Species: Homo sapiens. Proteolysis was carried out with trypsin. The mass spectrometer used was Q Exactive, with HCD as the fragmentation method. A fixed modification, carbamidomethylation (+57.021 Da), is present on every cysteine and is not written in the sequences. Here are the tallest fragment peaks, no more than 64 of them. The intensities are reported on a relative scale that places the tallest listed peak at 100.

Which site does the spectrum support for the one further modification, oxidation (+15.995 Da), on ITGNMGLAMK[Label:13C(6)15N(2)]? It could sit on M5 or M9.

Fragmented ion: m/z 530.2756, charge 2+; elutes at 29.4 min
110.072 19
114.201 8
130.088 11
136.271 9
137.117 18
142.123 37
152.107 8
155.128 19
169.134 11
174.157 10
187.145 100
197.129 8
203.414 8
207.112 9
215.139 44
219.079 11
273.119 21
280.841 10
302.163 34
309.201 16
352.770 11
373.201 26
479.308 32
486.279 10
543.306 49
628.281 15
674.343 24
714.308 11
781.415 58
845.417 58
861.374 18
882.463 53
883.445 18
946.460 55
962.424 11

Site assignment: M9 (ITGNMGLAM[Oxidation]K[Label:13C(6)15N(2)]). The ions y2 at 302.163, y3 at 373.201 and y5 at 543.306 fit M9 and not M5.

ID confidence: near certain, 99%
Peak labels:
ion	m/z
a2	187.145
y8	845.417
y8-CH4SO	781.415
y9	946.460
y9-CH4SO	882.463
y5	543.306
b2	215.139
y2	302.163
y5-CH4SO	479.308
y3	373.201
y6	674.343
internal TGN	273.119
y1	155.128
y1-H2O	137.117
y3-CH4SO	309.201
internal AM[Oxidation]	219.079
b2-H2O	197.129